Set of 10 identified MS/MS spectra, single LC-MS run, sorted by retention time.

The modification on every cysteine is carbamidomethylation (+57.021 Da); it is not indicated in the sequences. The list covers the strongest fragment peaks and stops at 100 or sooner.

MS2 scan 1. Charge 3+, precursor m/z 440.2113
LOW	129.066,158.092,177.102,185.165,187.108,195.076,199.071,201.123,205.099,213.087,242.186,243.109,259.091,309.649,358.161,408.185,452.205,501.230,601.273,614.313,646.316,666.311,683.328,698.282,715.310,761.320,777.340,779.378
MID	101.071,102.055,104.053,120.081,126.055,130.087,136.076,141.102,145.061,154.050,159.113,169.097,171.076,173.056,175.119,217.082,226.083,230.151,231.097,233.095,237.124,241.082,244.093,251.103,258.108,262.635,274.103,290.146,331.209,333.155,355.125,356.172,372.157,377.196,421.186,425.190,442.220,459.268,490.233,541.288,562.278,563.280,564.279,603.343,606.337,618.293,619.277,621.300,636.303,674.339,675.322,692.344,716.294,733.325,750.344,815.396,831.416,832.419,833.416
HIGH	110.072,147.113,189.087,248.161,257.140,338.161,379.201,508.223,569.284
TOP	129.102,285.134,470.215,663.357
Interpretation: HFANVNQEMTK (99%)
Modifications: none | Calculated mass: 1317.6136 Da | Cleavages seen: 8 of 10 | Source protein: 3-methyl-2-oxobutanoate hydroxymethyltransferase (panB, D8DSU4)
Matched peaks:
| m/z | ion |
|---|---|
| 101.071 | imm(Q) |
| 102.055 | imm(E) |
| 104.053 | imm(M) |
| 110.072 | imm(H) |
| 120.081 | imm(F) |
| 129.102 | y1-H2O+ |
| 130.087 | y1-NH3+ |
| 147.113 | y1+ |
| 205.099 | MT-CO internal |
| 230.151 | y2-H2O+ |
| 233.095 | MT internal |
| 243.109 | NQ internal |
| 248.161 | y2+ |
| 257.140 | a2+ |
| 258.108 | QE internal |
| 285.134 | b2+ |
| 309.649 | y5-H2O++ |
| 333.155 | FAN internal |
| 338.161 | b3-H2O+ |
| 356.172 | b3+ |
| 379.201 | y3+ |
| 442.220 | a4+ |
| 452.205 | b4-H2O+ |
| 470.215 | b4+ |
| 490.233 | y4-H2O+ |
| 541.288 | a5+ |
| 569.284 | b5+ |
| 618.293 | y5-H2O+ |
| 619.277 | y5-NH3+ |
| 636.303 | y5+ |
| 683.328 | b6+ |
| 733.325 | y6-NH3+ |
| 750.344 | y6+ |
Further peaks fit a co-eluting peptide: SEGFQGVR, 2+, precursor 440.22. Ions: y1+ 175.119, b2+ 217.082, b3+ 274.103, y3+ 331.209, y4+ 459.268, y5+ 606.337, y6+ 663.357

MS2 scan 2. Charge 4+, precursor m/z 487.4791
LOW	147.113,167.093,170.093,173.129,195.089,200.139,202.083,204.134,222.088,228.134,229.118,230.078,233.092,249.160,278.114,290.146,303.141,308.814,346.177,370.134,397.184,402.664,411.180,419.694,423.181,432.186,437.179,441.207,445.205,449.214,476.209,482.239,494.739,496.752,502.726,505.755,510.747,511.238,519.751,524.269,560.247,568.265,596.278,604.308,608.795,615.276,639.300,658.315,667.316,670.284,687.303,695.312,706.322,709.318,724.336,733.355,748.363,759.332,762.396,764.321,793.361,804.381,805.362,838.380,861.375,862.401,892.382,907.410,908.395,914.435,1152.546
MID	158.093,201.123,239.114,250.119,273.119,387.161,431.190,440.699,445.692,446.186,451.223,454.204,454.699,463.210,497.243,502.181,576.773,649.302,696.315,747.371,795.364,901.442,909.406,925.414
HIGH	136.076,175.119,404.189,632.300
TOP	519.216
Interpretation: THKDNAGNSLNYIDNDR (99%)
Modifications: none | Calculated mass: 1945.8878 Da | Cleavages seen: 14 of 16 | Source protein: Uncharacterized protein (PBR_0730, D8DT51)
Matched peaks:
| m/z | ion |
|---|---|
| 136.076 | imm(Y) |
| 158.093 | y1-NH3+ |
| 173.129 | SL-CO internal |
| 175.119 | y1+ |
| 200.139 | LN-CO internal |
| 201.123 | SL internal |
| 202.083 | NS internal |
| 228.134 | LN internal |
| 229.118 | ID internal |
| 230.078 | DN internal |
| 239.114 | b2+ |
| 250.119 | NY-CO internal |
| 273.119 | y2-NH3+ |
| 278.114 | NY internal |
| 290.146 | y2+ |
| 387.161 | y3-NH3+ |
| 404.189 | y3+ |
| 411.180 | b8-NH3++ |
| 419.694 | b8++ |
| 454.204 | b9-H2O++ |
| 454.699 | b9-NH3++ |
| 463.210 | b9++ |
| 482.239 | b4+ |
| 510.747 | b10-H2O++ |
| 511.238 | b10-NH3++ |
| 519.216 | y4+ |
| 519.751 | b10++ |
| 568.265 | b11-NH3++ |
| 576.773 | b11++ |
| 596.278 | b5+ |
| 615.276 | y5-NH3+ |
| 632.300 | y5+ |
| 649.302 | b6-H2O+ |
| 667.316 | b6+ |
| 706.322 | b7-H2O+ |
| 724.336 | b7+ |
| 795.364 | y6+ |
| 838.380 | b8+ |
| 892.382 | y7-NH3+ |
| 907.410 | b9-H2O+ |
| 909.406 | y7+ |
| 925.414 | b9+ |
| 1152.546 | b11+ |

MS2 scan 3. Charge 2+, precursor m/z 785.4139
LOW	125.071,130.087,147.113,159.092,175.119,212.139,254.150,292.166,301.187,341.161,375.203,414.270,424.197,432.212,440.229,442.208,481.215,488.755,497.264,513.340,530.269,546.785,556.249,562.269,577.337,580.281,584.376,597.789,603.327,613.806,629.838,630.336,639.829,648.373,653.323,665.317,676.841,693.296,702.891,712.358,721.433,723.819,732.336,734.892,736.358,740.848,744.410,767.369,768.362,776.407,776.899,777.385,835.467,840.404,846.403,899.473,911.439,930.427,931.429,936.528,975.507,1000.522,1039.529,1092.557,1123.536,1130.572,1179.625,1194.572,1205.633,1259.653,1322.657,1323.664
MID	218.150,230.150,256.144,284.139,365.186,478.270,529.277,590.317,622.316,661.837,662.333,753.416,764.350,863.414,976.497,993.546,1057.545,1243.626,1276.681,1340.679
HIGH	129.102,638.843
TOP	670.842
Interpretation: TKPWGTNHAVLM[+15.9949]AK (99%)
Modifications: oxidation on M12 | Calculated mass: 1568.8133 Da | Cleavages seen: 12 of 13 | Source protein: Uncharacterized protein (PBR_2836, D8DT83)
Matched peaks:
| m/z | ion |
|---|---|
| 129.102 | y1-H2O+ |
| 130.087 | y1-NH3+ |
| 147.113 | y1+ |
| 159.092 | imm(W) |
| 212.139 | b2-H2O+ |
| 218.150 | y2+ |
| 230.150 | b2+ |
| 256.144 | PW-CO internal |
| 284.139 | PW internal |
| 301.187 | y3-CH4SO+ |
| 341.161 | PWG internal |
| 365.186 | y3+ |
| 414.270 | y4-CH4SO+ |
| 424.197 | TNHA internal |
| 442.208 | PWGT internal |
| 478.270 | y4+ |
| 513.340 | y5-CH4SO+ |
| 529.277 | y10++ |
| 546.785 | b10++ |
| 556.249 | PWGTN internal |
| 577.337 | y5+ |
| 584.376 | y6-CH4SO+ |
| 590.317 | y11-CH4SO++ |
| 603.327 | b11++ |
| 613.806 | y11-NH3++ |
| 622.316 | y11++ |
| 638.843 | y12-CH4SO++ |
| 648.373 | y6+ |
| 661.837 | y12-H2O++ |
| 662.333 | y12-NH3++ |
| 670.842 | y12++ |
| 676.841 | b12++ |
| 702.891 | y13-CH4SO++ |
| 712.358 | b13++ |
| 721.433 | y7-CH4SO+ |
| 734.892 | y13++ |
| 753.416 | precursor-CH4SO++ |
| 768.362 | b7-NH3+ |
| 776.407 | precursor-H2O++ |
| 776.899 | precursor-NH3++ |
| 899.473 | y8+ |
| 936.528 | y9-CH4SO+ |
| 993.546 | y10-CH4SO+ |
| 1000.522 | y9+ |
| 1039.529 | y10-H2O+ |
| 1057.545 | y10+ |
| 1092.557 | b10+ |
| 1179.625 | y11-CH4SO+ |
| 1205.633 | b11+ |
| 1243.626 | y11+ |
| 1276.681 | y12-CH4SO+ |
| 1322.657 | y12-H2O+ |
| 1323.664 | y12-H2O+ iso1 |
| 1340.679 | y12+ |

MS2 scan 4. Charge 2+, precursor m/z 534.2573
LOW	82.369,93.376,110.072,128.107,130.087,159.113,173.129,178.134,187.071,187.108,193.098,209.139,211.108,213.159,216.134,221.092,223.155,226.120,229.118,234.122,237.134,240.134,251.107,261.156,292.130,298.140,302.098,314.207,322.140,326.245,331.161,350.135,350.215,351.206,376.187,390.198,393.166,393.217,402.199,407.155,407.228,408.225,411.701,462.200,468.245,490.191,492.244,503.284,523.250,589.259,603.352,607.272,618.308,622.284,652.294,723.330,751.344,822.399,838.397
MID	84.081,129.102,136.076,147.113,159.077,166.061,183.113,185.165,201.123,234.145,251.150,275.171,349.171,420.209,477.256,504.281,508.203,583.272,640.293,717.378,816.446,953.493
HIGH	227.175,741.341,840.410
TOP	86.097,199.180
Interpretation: EVSVEDFNK selected as M+1 (90%)
Modifications: none | Calculated mass: 1065.4979 Da | Cleavages seen: 7 of 8
Matched peaks:
| m/z | ion |
|---|---|
| 84.081 | imm(K-NH3) |
| 129.102 | y1-H2O+ |
| 130.087 | y1-NH3+ |
| 147.113 | y1+ |
| 201.123 | a2+ |
| 211.108 | b2-H2O+ |
| 229.118 | b2+ |
| 261.156 | y2+ |
| 298.140 | b3-H2O+ |
| 376.187 | y6++ |
| 408.225 | y3+ |
| 523.250 | y4+ |
| 652.294 | y5+ |
| 838.397 | y7+ |
Further peaks fit a co-eluting peptide: ILVTGYADSK, 2+, precursor 533.79. Ions: b2+ 227.175, y2+ 234.145, b3+ 326.245, y3+ 349.171, y4+ 420.209, y5+ 583.272, y6+ 640.293, y7+ 741.341, y8+ 840.410, y9+ 953.493

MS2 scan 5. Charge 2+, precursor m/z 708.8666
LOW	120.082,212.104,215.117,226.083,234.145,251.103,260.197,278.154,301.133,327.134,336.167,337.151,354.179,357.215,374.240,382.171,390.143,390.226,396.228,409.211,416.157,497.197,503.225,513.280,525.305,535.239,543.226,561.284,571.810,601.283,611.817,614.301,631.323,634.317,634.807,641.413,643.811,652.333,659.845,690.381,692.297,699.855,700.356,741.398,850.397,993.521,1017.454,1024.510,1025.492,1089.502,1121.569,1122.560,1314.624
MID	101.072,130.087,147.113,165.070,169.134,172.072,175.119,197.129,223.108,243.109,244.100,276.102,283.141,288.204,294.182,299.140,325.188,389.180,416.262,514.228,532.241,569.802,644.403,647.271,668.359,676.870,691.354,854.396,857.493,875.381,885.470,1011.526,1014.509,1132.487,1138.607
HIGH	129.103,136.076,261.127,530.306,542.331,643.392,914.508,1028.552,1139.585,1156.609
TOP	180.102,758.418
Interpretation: LM[+15.9949]QNGVDINQIR (99%)
Modifications: oxidation on M2 | Calculated mass: 1415.7191 Da | Cleavages seen: 10 of 11 | Source protein: Putative polysaccharide biosynthesis protein (PBR_1868, D8DUW5)
Matched peaks:
| m/z | ion |
|---|---|
| 101.072 | imm(Q) |
| 172.072 | NG internal |
| 175.119 | y1+ |
| 197.129 | b2-CH4SO+ |
| 243.109 | QN internal |
| 261.127 | b2+ |
| 276.102 | M[+15.9949]Q internal |
| 288.204 | y2+ |
| 325.188 | b3-CH4SO+ |
| 390.143 | M[+15.9949]QN internal |
| 416.262 | y3+ |
| 503.225 | b4+ |
| 513.280 | y4-NH3+ |
| 530.306 | y4+ |
| 543.226 | b5-NH3+ |
| 569.802 | y10-H2O++ |
| 643.392 | y5+ |
| 643.811 | y11-NH3++ |
| 676.870 | precursor-CH4SO++ |
| 700.356 | precursor-NH3++ |
| 741.398 | y6-NH3+ |
| 758.418 | y6+ |
| 857.493 | y7+ |
| 914.508 | y8+ |
| 1011.526 | y9-NH3+ |
| 1028.552 | y9+ |
| 1138.607 | y10-H2O+ |
| 1139.585 | y10-NH3+ |
| 1156.609 | y10+ |

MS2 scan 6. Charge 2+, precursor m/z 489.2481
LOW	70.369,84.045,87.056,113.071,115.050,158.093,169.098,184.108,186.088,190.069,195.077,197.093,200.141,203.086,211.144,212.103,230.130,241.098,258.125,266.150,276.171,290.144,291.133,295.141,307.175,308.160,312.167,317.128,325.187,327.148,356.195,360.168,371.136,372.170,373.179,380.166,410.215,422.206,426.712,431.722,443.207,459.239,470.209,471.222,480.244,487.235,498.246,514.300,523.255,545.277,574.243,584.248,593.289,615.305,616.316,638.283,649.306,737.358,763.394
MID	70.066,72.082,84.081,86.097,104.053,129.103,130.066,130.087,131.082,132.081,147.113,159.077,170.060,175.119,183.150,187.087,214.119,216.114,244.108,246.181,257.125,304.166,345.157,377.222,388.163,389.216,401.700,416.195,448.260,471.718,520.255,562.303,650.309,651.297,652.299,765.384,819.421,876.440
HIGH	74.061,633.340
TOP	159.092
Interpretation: TGWANAMVK (99%)
Modifications: none | Calculated mass: 976.4800 Da | Cleavages seen: 8 of 8 | Source protein: Alpha-2-macroglobulin family N-region (PBR_0909, D8DVA9)
Matched peaks:
| m/z | ion |
|---|---|
| 72.082 | imm(V) |
| 74.061 | a1+ |
| 84.081 | imm(K-NH3) |
| 87.056 | imm(N) |
| 104.053 | imm(M) |
| 129.103 | y1-H2O+ |
| 130.087 | y1-NH3+ |
| 131.082 | a2+ |
| 147.113 | y1+ |
| 158.093 | AN-CO internal |
| 159.077 | b2+ |
| 159.092 | imm(W) |
| 186.088 | AN internal |
| 203.086 | AM internal |
| 216.114 | GW-CO internal |
| 230.130 | WA-CO internal |
| 244.108 | GW internal |
| 246.181 | y2+ |
| 257.125 | ANA internal |
| 258.125 | WA internal |
| 317.128 | NAM internal |
| 327.148 | b3-H2O+ |
| 345.157 | b3+ |
| 372.170 | WAN internal |
| 377.222 | y3+ |
| 388.163 | ANAM internal |
| 401.700 | y7-NH3++ |
| 410.215 | y7++ |
| 416.195 | b4+ |
| 443.207 | WANA internal |
| 448.260 | y4+ |
| 480.244 | precursor-H2O++ |
| 545.277 | y5-NH3+ |
| 562.303 | y5+ |
| 584.248 | b6-NH3+ |
| 616.316 | y6-NH3+ |
| 633.340 | y6+ |
| 819.421 | y7+ |
| 876.440 | y8+ |
Further peaks fit a co-eluting peptide: NPIMMVDR, 2+, precursor 488.24. Ions: y1+ 175.119, b2+ 212.103, y2+ 290.144, b3+ 325.187, y3+ 389.216, y4+ 520.255, y5+ 651.297

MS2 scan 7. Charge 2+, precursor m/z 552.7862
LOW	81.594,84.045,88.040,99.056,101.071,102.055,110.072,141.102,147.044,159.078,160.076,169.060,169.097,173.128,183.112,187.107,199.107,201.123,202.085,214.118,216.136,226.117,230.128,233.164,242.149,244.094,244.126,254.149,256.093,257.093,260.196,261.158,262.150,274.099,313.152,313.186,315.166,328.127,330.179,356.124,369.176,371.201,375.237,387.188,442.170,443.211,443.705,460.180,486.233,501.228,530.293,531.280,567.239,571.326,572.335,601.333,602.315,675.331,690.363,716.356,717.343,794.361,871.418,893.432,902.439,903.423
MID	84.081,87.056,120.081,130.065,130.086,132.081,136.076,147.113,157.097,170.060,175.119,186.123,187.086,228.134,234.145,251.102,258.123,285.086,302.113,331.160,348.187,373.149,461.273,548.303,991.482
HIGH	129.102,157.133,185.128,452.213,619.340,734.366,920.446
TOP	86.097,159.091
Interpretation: LAWDASLNSK (99%)
Modifications: none | Calculated mass: 1103.5611 Da | Cleavages seen: 9 of 9 | Source protein: Alpha-glucuronidase (PBR_0398, D7SFH0)
Matched peaks:
| m/z | ion |
|---|---|
| 84.081 | imm(K-NH3) |
| 86.097 | imm(L/I) |
| 87.056 | imm(N) |
| 88.040 | imm(D) |
| 129.102 | y1-H2O+ |
| 130.086 | y1-NH3+ |
| 147.113 | y1+ |
| 157.133 | a2+ |
| 159.091 | imm(W) |
| 173.128 | SL-CO internal |
| 183.112 | SL-H2O internal |
| 185.128 | b2+ |
| 201.123 | SL internal |
| 216.136 | y2-H2O+ |
| 228.134 | LN internal |
| 230.128 | AW-CO internal |
| 234.145 | y2+ |
| 258.123 | AW internal |
| 302.113 | WD internal |
| 315.166 | SLN internal |
| 330.179 | y3-H2O+ |
| 331.160 | y3-NH3+ |
| 348.187 | y3+ |
| 373.149 | AWD internal |
| 387.188 | DASL internal |
| 452.213 | y8-NH3++ |
| 460.180 | WDAS internal |
| 461.273 | y4+ |
| 486.233 | b4+ |
| 530.293 | y5-H2O+ |
| 531.280 | y5-NH3+ |
| 548.303 | y5+ |
| 601.333 | y6-H2O+ |
| 602.315 | y6-NH3+ |
| 619.340 | y6+ |
| 716.356 | y7-H2O+ |
| 717.343 | y7-NH3+ |
| 734.366 | y7+ |
| 902.439 | y8-H2O+ |
| 903.423 | y8-NH3+ |
| 920.446 | y8+ |
| 991.482 | y9+ |

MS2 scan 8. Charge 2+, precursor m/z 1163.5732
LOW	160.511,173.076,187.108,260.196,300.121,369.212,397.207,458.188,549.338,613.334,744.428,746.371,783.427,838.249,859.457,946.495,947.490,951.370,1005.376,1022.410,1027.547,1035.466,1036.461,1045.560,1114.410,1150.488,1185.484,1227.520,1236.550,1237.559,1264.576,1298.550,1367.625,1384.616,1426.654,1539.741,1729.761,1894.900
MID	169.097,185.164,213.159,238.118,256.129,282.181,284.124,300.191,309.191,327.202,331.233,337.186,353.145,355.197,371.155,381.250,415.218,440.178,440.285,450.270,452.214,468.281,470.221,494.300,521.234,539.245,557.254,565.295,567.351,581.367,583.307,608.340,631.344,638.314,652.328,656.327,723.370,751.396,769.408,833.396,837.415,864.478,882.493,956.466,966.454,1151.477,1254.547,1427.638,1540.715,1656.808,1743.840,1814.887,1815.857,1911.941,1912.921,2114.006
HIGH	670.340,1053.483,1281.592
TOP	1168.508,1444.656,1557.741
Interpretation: IVSDPASVIYIDSENDNYALK (99%)
Modifications: none | Calculated mass: 2325.1376 Da | Cleavages seen: 18 of 20 | Source protein: Uncharacterized protein (PBR_1962, D8DWD2)
Matched peaks:
| m/z | ion |
|---|---|
| 169.097 | PA internal |
| 185.164 | a2+ |
| 187.108 | VS internal |
| 213.159 | b2+ |
| 238.118 | PAS-H2O internal |
| 256.129 | PAS internal |
| 260.196 | y2+ |
| 282.181 | b3-H2O+ |
| 284.124 | DPA internal |
| 300.121 | SDP internal |
| 300.191 | b3+ |
| 331.233 | y3+ |
| 355.197 | PASV internal |
| 371.155 | SDPA internal |
| 397.207 | b4-H2O+ |
| 415.218 | b4+ |
| 468.281 | PASVI internal |
| 494.300 | y4+ |
| 565.295 | b6-H2O+ |
| 583.307 | b6+ |
| 608.340 | y5+ |
| 631.344 | PASVIY internal |
| 652.328 | b7-H2O+ |
| 670.340 | b7+ |
| 723.370 | y6+ |
| 751.396 | b8-H2O+ |
| 769.408 | b8+ |
| 837.415 | y7+ |
| 864.478 | b9-H2O+ |
| 882.493 | b9+ |
| 956.466 | y17++ |
| 966.454 | y8+ |
| 1027.547 | b10-H2O+ |
| 1035.466 | y9-H2O+ |
| 1036.461 | y9-NH3+ |
| 1045.560 | b10+ |
| 1053.483 | y9+ |
| 1150.488 | y10-H2O+ |
| 1151.477 | y10-NH3+ |
| 1168.508 | y10+ |
| 1264.576 | y11-NH3+ |
| 1281.592 | y11+ |
| 1426.654 | y12-H2O+ |
| 1427.638 | y12-NH3+ |
| 1444.656 | y12+ |
| 1539.741 | y13-H2O+ |
| 1540.715 | y13-NH3+ |
| 1557.741 | y13+ |
| 1656.808 | y14+ |
| 1743.840 | y15+ |
| 1814.887 | y16+ |
| 1894.900 | y17-NH3+ |
| 1911.941 | y17+ |
| 2114.006 | y19+ |

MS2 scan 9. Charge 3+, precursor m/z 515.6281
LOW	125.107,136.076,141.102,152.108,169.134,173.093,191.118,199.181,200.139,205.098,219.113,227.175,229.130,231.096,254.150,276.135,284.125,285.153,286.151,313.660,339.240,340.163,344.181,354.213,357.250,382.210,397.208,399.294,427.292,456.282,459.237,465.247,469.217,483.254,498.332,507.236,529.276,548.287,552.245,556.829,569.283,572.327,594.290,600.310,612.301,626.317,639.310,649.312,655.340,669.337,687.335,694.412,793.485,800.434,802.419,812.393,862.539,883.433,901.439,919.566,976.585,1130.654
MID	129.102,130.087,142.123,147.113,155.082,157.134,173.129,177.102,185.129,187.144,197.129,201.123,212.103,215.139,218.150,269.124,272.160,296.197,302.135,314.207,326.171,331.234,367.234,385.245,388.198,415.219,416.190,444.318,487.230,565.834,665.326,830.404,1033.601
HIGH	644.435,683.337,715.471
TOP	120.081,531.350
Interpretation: LTEAPGGGFAISLIAK (99%)
Modifications: none | Calculated mass: 1543.8610 Da | Cleavages seen: 14 of 15 | Source protein: Alpha-glucosidase (susB, D8DXY7)
Matched peaks:
| m/z | ion |
|---|---|
| 120.081 | imm(F) |
| 129.102 | y1-H2O+ |
| 130.087 | y1-NH3+ |
| 147.113 | y1+ |
| 155.082 | PG internal |
| 157.134 | AI-CO internal |
| 177.102 | GF-CO internal |
| 185.129 | AI internal |
| 187.144 | a2+ |
| 191.118 | FA-CO internal |
| 197.129 | b2-H2O+ |
| 199.181 | LI-CO internal |
| 200.139 | y2-H2O+ |
| 201.123 | y2-NH3+ |
| 205.098 | GF internal |
| 212.103 | PGG internal |
| 215.139 | b2+ |
| 218.150 | y2+ |
| 219.113 | FA internal |
| 227.175 | LI internal |
| 231.096 | TE internal |
| 254.150 | AIS-H2O internal |
| 269.124 | PGGG internal |
| 272.160 | AIS internal |
| 276.135 | GFA internal |
| 284.125 | TEA-H2O internal |
| 302.135 | TEA internal |
| 314.207 | y3-NH3+ |
| 326.171 | b3-H2O+ |
| 331.234 | y3+ |
| 344.181 | b3+ |
| 385.245 | AISL internal |
| 397.208 | b4-H2O+ |
| 415.219 | b4+ |
| 416.190 | PGGGF internal |
| 427.292 | y4-NH3+ |
| 444.318 | y4+ |
| 487.230 | PGGGFA internal |
| 531.350 | y5+ |
| 556.829 | y12-H2O++ |
| 565.834 | y12++ |
| 626.317 | b7+ |
| 644.435 | y6+ |
| 655.340 | a8+ |
| 665.326 | b8-H2O+ |
| 683.337 | b8+ |
| 715.471 | y7+ |
| 812.393 | b9-H2O+ |
| 830.404 | b9+ |
| 862.539 | y8+ |
| 883.433 | b10-H2O+ |
| 901.439 | b10+ |
| 919.566 | y9+ |
| 976.585 | y10+ |
| 1033.601 | y11+ |
| 1130.654 | y12+ |

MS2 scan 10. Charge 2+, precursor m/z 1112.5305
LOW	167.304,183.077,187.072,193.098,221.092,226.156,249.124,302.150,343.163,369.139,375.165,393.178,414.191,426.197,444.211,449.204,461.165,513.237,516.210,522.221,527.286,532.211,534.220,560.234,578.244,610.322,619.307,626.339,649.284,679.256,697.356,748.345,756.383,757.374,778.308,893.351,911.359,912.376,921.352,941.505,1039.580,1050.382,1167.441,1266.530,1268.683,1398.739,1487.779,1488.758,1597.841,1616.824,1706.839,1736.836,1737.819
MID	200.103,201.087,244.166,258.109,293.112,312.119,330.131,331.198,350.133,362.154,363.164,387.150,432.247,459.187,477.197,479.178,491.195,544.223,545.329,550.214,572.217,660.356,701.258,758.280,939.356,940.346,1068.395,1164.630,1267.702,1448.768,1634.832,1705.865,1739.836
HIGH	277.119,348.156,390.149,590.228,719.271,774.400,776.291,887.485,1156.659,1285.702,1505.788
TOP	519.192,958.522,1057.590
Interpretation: [-17.0265]-QMFEAEGYEVVAINDLTSPK (99%)
Modifications: cyclisation to pyroglutamate on the N-terminus | Calculated mass: 2223.0406 Da | Cleavages seen: 16 of 19 | Source protein: Glyceraldehyde-3-phosphate dehydrogenase (gap, D8DZJ1)
Matched peaks:
| m/z | ion |
|---|---|
| 183.077 | EA-H2O internal |
| 187.072 | EG internal |
| 193.098 | GY-CO internal |
| 201.087 | EA internal |
| 221.092 | GY internal |
| 226.156 | y2-H2O+ |
| 244.166 | y2+ |
| 249.124 | FE-CO internal |
| 258.109 | AEG internal |
| 277.119 | FE internal |
| 293.112 | YE internal |
| 312.119 | EAE-H2O internal |
| 330.131 | EAE internal |
| 331.198 | y3+ |
| 343.163 | IND internal |
| 348.156 | FEA internal |
| 350.133 | EGY internal |
| 362.154 | a3+ |
| 387.150 | EAEG internal |
| 390.149 | b3+ |
| 432.247 | y4+ |
| 444.211 | NDLT internal |
| 449.204 | GYEV internal |
| 477.197 | FEAE internal |
| 479.178 | EGYE internal |
| 491.195 | a4+ |
| 519.192 | b4+ |
| 545.329 | y5+ |
| 572.217 | b5-H2O+ |
| 590.228 | b5+ |
| 660.356 | y6+ |
| 701.258 | b6-H2O+ |
| 719.271 | b6+ |
| 756.383 | y7-H2O+ |
| 757.374 | y7-NH3+ |
| 758.280 | b7-H2O+ |
| 774.400 | y7+ |
| 776.291 | b7+ |
| 887.485 | y8+ |
| 911.359 | a8+ |
| 921.352 | b8-H2O+ |
| 939.356 | b8+ |
| 958.522 | y9+ |
| 1039.580 | y10-H2O+ |
| 1050.382 | b9-H2O+ |
| 1057.590 | y10+ |
| 1068.395 | b9+ |
| 1156.659 | y11+ |
| 1266.530 | b11+ |
| 1267.702 | y12-H2O+ |
| 1268.683 | y12-NH3+ |
| 1285.702 | y12+ |
| 1448.768 | y13+ |
| 1487.779 | y14-H2O+ |
| 1488.758 | y14-NH3+ |
| 1505.788 | y14+ |
| 1616.824 | y15-H2O+ |
| 1634.832 | y15+ |
| 1705.865 | y16+ |

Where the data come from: In terms of species, the sample is from Segatella baroniae B14. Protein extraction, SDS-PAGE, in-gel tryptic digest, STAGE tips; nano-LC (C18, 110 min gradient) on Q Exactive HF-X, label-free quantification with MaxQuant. Conditions of this sample: strain: B14; material: cells; medium: M2-B. Proteins were proteolysed with trypsin. These are HCD spectra.